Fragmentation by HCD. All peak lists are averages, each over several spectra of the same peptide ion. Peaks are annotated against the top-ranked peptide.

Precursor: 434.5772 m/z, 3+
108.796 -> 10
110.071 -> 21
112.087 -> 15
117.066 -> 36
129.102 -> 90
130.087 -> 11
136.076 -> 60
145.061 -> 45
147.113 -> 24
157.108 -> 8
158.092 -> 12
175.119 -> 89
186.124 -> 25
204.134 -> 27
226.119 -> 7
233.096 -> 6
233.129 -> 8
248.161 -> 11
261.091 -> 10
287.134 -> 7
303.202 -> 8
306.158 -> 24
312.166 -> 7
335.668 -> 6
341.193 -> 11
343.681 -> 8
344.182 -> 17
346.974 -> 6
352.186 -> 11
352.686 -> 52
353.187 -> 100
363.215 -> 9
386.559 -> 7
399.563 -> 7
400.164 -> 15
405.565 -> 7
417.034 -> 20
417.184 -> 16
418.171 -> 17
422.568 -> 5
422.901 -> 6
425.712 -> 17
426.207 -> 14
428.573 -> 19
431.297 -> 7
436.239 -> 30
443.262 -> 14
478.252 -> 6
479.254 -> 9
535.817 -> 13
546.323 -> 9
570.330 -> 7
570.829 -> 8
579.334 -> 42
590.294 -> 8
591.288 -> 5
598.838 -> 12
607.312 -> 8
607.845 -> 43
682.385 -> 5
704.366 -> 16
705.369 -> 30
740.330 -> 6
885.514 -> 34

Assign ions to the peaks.
* 147.113 = y1
* 204.134 = y2
* 303.202 = y3
* 431.297 = y4
* 546.323 = y5
* 885.514 = y8
* 443.262 = y8²⁺
* 535.817 = y10²⁺
* 579.334 = y11²⁺
* 386.559 = y11³⁺
* 607.845 = y12²⁺
* 405.565 = y12³⁺
* 145.061 = b2
* 129.102 = y1-H2O
* 130.087 = y1-NH3
* 186.124 = y2-H2O
* 570.330 = y11-H2O²⁺
* 598.838 = y12-H2O²⁺
* 117.066 = a2
* 428.573 = precursor-H2O³⁺
* 682.385 = internal PNKDKV
* 570.829 = y11-H2O²⁺ M+1

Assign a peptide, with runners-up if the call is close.
SGSGKPNKDKVGK (0.99)